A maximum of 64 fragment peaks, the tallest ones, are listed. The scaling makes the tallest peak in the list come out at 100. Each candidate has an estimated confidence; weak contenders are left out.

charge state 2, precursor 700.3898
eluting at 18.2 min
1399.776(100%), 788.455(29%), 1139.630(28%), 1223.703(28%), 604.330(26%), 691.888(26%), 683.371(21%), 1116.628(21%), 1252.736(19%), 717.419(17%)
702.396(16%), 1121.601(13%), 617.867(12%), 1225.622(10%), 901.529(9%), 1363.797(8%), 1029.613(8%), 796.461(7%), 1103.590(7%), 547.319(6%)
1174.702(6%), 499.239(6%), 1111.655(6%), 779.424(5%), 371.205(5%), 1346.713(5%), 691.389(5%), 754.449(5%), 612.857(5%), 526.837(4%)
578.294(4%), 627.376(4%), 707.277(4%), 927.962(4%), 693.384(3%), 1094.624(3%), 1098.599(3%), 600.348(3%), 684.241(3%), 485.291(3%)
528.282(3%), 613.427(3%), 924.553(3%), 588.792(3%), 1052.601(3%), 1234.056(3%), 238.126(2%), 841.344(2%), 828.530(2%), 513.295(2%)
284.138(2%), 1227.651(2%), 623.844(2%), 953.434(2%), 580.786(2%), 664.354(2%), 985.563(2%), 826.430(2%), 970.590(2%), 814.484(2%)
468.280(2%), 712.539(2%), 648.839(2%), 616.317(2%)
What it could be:
- [Acetyl]-LQSQLALKQSLE - 0.85
- something unlisted - 0.15
Elemental formula: C61H106N16O21; Mass error: -4.9 ppm; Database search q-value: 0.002; From protein: Keratin, type I cytoskeletal 10 (KRT10, P13645); Location: 379-390; Species: Homo sapiens
Ion assignments:
1399.776(100%) prec, 788.455(29%) y7, 1139.630(28%) b10, 1223.703(28%) unassigned, 604.330(26%) y5, 691.888(26%) prec-NH3^2, 683.371(21%) b6, 1116.628(21%) y10, 1252.736(19%) b11, 717.419(17%) y6
702.396(16%) unassigned, 1121.601(13%) unassigned, 617.867(12%) b11-H2O^2, 1225.622(10%) unassigned, 901.529(9%) y8, 1363.797(8%) unassigned, 1029.613(8%) y9, 796.461(7%) b7, 1103.590(7%) unassigned, 547.319(6%) unassigned
1174.702(6%) unassigned, 499.239(6%) unassigned, 1111.655(6%) a10, 779.424(5%) b7-NH3, 371.205(5%) unassigned, 1346.713(5%) unassigned, 691.389(5%) prec-H2O^2, 754.449(5%) unassigned, 612.857(5%) unassigned, 526.837(4%) unassigned
578.294(4%) unassigned, 627.376(4%) unassigned, 707.277(4%) unassigned, 927.962(4%) unassigned, 693.384(3%) unassigned, 1094.624(3%) unassigned, 1098.599(3%) y10-H2O, 600.348(3%) unassigned, 684.241(3%) unassigned, 485.291(3%) unassigned
528.282(3%) unassigned, 613.427(3%) unassigned, 924.553(3%) b8, 588.792(3%) unassigned, 1052.601(3%) b9, 1234.056(3%) unassigned, 238.126(2%) unassigned, 841.344(2%) unassigned, 828.530(2%) unassigned, 513.295(2%) unassigned
284.138(2%) unassigned, 1227.651(2%) y11-NH3, 623.844(2%) unassigned, 953.434(2%) unassigned, 580.786(2%) unassigned, 664.354(2%) unassigned, 985.563(2%) unassigned, 826.430(2%) unassigned, 970.590(2%) unassigned, 814.484(2%) unassigned
468.280(2%) unassigned, 712.539(2%) unassigned, 648.839(2%) unassigned, 616.317(2%) unassigned

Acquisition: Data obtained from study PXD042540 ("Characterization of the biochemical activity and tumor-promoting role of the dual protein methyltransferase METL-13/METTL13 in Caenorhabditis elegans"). The sample analysed here came from Caenorhabditis elegans. Enzyme: Glu-C.